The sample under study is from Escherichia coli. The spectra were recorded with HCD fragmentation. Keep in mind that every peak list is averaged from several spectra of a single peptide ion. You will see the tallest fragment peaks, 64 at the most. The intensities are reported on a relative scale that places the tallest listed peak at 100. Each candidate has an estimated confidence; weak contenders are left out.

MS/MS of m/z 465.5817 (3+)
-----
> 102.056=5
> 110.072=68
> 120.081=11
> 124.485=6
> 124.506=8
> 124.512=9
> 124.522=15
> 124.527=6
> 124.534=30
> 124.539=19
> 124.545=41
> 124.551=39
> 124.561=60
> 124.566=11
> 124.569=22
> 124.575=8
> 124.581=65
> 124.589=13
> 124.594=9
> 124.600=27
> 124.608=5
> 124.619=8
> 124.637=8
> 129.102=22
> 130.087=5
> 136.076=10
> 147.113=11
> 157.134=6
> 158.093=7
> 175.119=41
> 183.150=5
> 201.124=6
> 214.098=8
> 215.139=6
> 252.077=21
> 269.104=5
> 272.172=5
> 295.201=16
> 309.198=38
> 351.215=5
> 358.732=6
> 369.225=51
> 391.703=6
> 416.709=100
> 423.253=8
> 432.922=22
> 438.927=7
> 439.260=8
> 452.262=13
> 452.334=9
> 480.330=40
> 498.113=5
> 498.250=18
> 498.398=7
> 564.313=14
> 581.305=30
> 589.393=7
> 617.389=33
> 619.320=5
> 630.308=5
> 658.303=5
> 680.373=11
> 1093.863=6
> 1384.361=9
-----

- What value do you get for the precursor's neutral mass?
  (m/z − 1.00728) × 3 = 1393.723 Da.

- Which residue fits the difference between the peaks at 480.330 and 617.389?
  Peak-to-peak difference 137.059; matches histidine (H), residue mass 137.059.

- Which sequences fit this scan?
  RPLLHVET(ph)PPR [almost certain]

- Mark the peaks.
  175.119 y1 +R; 272.172 y2 +P; 369.225 y3 +P; 480.330 b4; 617.389 b5 +H; 309.198 b5++; 358.732 b6++ +V; 423.253 b7++ +E; 158.093 y1-NH3; 351.215 y3-H2O; 452.262 y4-H3PO4; 581.305 y5-H3PO4; 680.373 y6-H3PO4; 452.334 a4; 589.393 a5; 432.922 precursor-H3PO4+++; 102.056 imm. E; 110.072 imm. H

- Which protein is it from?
  Shikimate kinase 1 (aroK, P0A6D7), residues 120 to 130.